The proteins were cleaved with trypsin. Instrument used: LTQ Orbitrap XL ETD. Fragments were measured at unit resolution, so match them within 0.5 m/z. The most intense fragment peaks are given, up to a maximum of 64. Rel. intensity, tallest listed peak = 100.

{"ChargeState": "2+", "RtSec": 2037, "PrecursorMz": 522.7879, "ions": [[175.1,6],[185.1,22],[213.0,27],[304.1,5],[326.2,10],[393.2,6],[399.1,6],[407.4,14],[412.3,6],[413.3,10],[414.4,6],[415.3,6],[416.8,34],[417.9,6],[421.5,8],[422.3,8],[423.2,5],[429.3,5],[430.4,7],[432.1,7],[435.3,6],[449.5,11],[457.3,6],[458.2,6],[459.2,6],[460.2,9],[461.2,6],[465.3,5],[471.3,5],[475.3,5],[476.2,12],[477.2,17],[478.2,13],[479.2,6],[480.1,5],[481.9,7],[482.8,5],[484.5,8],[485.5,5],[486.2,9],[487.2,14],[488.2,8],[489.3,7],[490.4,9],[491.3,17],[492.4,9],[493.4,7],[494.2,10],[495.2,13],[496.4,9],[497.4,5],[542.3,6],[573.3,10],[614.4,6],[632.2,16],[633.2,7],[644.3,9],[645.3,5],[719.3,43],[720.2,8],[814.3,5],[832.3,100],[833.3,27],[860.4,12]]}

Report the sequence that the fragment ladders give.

A precursor at m/z 522.7879 with charge 2+ means a neutral mass of 1043.561 Da.

y series | from C-terminus | start H2O + H+ (19.018):
y1 175.1: +156.1 = R
y2 304.1: +129.0 = E
y3 432.1: +128.0 = K/Q
y5 632.2: +200.1 = a gap that fits A + E, or L/I + S, or T + V (order open)
y6 719.3: +87.1 = S
y7 832.3: +113.0 = L/I
Delta (MH+ - last y): 212.3 = a gap that fits D + P, or L/I + V (order open)

The b-ion series, read from the N-terminus, with a start of 1.007 (one proton):
b2 213.0: +212.0 = a gap that fits D + P, or L/I + V (order open)
b3 326.2: +113.2 = L/I
b4 413.3: +87.1 = S
b5 542.3: +129.0 = E

Across the two ladders, b 542.3 to the complement of y 432.1: 71.2 = A

Together the steps give {212.0}LSEA(K/Q)ER, with each open stretch written as its mass. Each L may be isoleucine.

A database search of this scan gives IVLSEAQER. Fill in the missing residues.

IV accounts for the 212.0 gap (calc. 212.152).
Total: 1043.561 Da calculated, 1043.561 Da from the precursor.

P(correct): 99%
Matched peaks: y1 = 175.1, y2 = 304.1, y3 = 432.1, y5 = 632.2, y6 = 719.3, y7 = 832.3, y7(2+) = 416.8, b2 = 213.0, b3 = 326.2, b4 = 413.3, b5 = 542.3, y4-NH3 = 486.2, y7-H2O = 814.3, a2 = 185.1, y5 iso1 = 633.2, y6 iso1 = 720.2, y7 iso1 = 833.3